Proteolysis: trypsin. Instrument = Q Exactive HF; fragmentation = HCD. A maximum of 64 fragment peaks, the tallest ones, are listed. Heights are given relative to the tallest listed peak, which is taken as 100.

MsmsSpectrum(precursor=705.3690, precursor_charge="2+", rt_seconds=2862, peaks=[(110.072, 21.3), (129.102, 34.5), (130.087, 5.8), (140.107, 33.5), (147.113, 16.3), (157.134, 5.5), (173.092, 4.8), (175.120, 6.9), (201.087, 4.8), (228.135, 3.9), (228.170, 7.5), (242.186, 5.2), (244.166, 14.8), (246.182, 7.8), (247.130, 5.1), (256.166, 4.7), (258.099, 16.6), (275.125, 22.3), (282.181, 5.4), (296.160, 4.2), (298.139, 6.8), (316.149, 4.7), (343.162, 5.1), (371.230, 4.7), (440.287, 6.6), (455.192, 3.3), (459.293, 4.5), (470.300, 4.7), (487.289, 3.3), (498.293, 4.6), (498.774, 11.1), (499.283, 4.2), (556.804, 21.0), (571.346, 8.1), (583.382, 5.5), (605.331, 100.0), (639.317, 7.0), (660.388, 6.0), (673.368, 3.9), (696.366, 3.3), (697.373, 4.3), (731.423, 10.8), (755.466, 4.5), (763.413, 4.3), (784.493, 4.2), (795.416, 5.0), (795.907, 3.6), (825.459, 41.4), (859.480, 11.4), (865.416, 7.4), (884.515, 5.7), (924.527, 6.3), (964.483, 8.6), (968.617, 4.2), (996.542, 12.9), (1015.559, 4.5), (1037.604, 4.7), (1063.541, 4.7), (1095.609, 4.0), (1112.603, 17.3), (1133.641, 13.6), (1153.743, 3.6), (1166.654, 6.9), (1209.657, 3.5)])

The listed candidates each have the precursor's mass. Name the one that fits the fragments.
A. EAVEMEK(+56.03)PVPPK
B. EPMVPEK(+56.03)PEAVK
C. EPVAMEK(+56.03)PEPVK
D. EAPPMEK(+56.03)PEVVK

Option D.

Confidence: 90%
Marked peaks: 147.113 = y1 | 246.182 = y2 | 571.346 = y5 | 755.466 = y6 | 884.515 = y7 | 1015.559 = y8 | 1112.603 = y9 | 556.804 = y9^2 | 1209.657 = y10 | 605.331 = y10^2 | 201.087 = b2 | 298.139 = b3 | 129.102 = y1-H2O | 130.087 = y1-NH3 | 228.170 = y2-H2O | 173.092 = a2 | 696.366 = precursor-H2O^2 | 639.317 = internal-PPMEK(+56.03)